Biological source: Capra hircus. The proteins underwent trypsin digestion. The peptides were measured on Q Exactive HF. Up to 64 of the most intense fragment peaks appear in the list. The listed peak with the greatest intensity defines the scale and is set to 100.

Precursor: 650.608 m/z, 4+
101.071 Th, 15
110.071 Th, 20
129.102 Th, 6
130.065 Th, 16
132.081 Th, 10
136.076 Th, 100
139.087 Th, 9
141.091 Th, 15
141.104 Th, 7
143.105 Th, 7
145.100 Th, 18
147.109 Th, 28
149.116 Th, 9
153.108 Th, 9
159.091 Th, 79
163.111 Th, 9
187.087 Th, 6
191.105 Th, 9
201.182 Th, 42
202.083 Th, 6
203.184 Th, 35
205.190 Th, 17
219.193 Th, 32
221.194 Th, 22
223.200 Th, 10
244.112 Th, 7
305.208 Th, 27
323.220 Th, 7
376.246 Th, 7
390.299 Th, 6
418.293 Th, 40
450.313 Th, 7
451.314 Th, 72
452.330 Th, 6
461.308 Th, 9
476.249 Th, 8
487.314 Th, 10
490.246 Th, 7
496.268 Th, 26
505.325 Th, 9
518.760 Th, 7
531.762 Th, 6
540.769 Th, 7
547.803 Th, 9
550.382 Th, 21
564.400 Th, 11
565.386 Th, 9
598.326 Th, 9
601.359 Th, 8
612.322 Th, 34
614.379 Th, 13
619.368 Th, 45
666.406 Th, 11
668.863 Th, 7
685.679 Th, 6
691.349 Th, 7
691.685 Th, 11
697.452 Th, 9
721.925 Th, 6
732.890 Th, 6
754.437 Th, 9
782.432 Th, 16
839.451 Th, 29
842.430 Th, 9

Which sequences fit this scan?
(+304.21)-ISNYGWDQSDK(+304.21)FVK(+304.21)
Assignment confidence: 0.99

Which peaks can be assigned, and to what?
451.314 → y1 +K(+304.21)
550.382 → y2 +V
697.452 → y3 +F
666.406 → y6^2+ +SDK(+304.21)
418.293 → b1 +(+304.21)-I
505.325 → b2 +S
619.368 → b3 +N
782.432 → b4 +Y
839.451 → b5 +G
614.379 → y5-NH3^2+
721.925 → y7-NH3^2+
487.314 → b2-H2O
601.359 → b3-H2O
390.299 → a1
754.437 → a4
202.083 → int(SN)
101.071 → Imm-Q
136.076 → Imm-Y
159.091 → Imm-W
305.208 → intact tag

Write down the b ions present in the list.
b1, b2, b3, b4 and b5.